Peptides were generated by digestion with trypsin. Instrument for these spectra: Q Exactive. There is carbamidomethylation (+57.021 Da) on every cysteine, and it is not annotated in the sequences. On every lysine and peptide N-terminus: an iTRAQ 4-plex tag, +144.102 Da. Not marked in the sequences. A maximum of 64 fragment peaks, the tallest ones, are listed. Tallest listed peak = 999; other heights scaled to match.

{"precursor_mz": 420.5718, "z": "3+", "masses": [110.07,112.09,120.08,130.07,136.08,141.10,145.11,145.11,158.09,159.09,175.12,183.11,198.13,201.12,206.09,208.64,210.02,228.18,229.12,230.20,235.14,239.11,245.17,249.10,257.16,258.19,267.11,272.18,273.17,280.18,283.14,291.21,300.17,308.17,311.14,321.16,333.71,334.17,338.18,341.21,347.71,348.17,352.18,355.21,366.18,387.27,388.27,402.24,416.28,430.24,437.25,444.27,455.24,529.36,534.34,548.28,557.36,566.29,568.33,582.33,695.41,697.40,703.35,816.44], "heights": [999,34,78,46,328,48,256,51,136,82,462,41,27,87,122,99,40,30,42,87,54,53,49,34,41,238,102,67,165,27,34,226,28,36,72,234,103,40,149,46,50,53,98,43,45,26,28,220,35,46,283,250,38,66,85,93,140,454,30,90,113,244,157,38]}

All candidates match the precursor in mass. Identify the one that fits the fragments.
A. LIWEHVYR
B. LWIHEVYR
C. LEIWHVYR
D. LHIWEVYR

The peptide is LWIHEVYR (B).

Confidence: 99%
Assignments: 175.12 -> y1; 338.18 -> y2; 437.25 -> y3; 566.29 -> y4; 703.35 -> y5; 352.18 -> y5^2; 816.44 -> y6; 258.19 -> b1; 444.27 -> b2; 557.36 -> b3; 347.71 -> b4^2; 158.09 -> y1-NH3; 321.16 -> y2-NH3; 548.28 -> y4-H2O; 230.20 -> a1; 416.28 -> a2; 529.36 -> a3; 201.12 -> internal EV-CO; 229.12 -> internal EV; 239.11 -> internal HE-CO; 249.10 -> internal HE-H2O; 267.11 -> internal HE; 272.18 -> internal WI-CO; 300.17 -> internal WI; 348.17 -> internal HEV-H2O; 366.18 -> internal HEV; 110.07 -> immonium H; 112.09 -> immonium R-NH3; 136.08 -> immonium Y; 159.09 -> immonium W; 145.11 -> tag ion